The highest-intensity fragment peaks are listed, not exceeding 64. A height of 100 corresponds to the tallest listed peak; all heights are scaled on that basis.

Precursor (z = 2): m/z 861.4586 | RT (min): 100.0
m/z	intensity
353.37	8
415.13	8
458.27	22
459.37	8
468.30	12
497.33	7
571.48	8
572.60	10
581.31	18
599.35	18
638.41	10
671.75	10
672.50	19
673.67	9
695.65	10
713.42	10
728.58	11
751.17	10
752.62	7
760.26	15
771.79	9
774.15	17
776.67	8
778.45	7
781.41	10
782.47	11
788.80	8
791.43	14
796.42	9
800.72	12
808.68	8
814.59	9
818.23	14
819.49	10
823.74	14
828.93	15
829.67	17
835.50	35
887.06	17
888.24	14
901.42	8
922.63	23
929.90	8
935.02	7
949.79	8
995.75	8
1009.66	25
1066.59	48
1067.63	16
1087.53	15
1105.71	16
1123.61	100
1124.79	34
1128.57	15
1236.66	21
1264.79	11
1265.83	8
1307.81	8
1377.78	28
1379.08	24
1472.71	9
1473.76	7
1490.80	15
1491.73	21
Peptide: DSIVALGGSSYDVLLGR
Assignment confidence: 99%
Modifications: none; Calculated mass: 1720.8996 Da; Matched intensity: 53%; Measured neutral mass: 1720.903 Da; Residues the ladder does not order: D1-V4, D12-L14, G16-R17
Interpreted peaks:
672.50,y6
835.50,y7
922.63,y8
1009.66,y9
1066.59,y10
1123.61,y11
1236.66,y12
1307.81,y13
415.13,b4
599.35,b6
713.42,b8
1377.78,b14
1490.80,b15
468.30,b5-H2O
581.31,b6-H2O
638.41,b7-H2O
782.47,b9-H2O
1472.71,b15-H2O
571.48,a6
458.27,y4 or a5
673.67,y6 isotope
1067.63,y10 isotope
1124.79,y11 isotope
1473.76,b15-H2O isotope

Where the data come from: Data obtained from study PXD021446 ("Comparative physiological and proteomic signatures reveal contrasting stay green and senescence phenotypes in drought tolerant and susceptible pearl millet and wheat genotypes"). Species in the dataset: Triticum aestivum and [Pennisetum] glaucum subsp. monodii. SDS/phenol protein extraction, SDS-PAGE pre-fractionation, in-gel trypsin digestion; 1 µg peptides on EASY-Spray C18 50 cm column, 90 min gradient, nESI-MS/MS on LTQ Orbitrap Elite, top-20 CID data-dependent acquisition; NSAF label-free quantification. Experimental condition: extract: total protein, SDS-PAGE pre-fractionated, in-gel tryptic digest. Protease used: trypsin. Data were collected with CID fragmentation on LTQ Orbitrap Elite. MS2 resolution: low (0.5 m/z tolerance).